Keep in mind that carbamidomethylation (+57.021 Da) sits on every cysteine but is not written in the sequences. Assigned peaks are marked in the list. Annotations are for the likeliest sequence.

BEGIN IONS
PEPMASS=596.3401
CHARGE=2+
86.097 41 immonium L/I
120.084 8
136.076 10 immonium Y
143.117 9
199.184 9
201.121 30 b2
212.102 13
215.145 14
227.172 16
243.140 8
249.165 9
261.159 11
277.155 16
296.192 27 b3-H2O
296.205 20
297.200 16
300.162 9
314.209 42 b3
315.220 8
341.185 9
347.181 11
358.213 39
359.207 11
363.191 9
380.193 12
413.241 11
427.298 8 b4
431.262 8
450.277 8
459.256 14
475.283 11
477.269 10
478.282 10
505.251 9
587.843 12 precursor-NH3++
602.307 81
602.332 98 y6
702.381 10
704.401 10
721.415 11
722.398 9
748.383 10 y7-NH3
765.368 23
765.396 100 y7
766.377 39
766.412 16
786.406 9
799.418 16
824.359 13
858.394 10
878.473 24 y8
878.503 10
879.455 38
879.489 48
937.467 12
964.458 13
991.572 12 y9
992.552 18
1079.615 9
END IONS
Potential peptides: {"LSILYPATTGR": 0.90}
Molecular formula: C54H90N14O16
Calculated mass: 1190.6659 Da
Precursor mass error: -0.2 ppm
Explained intensity: 36%
Cleavages seen: 4 of 10
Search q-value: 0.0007
Protein match: Peroxiredoxin-6 (PRDX6, P30041)
Species: Homo sapiens

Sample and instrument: The sample was prepared from Homo sapiens. The proteins had been digested by trypsin. Data were collected on TripleTOF 5600.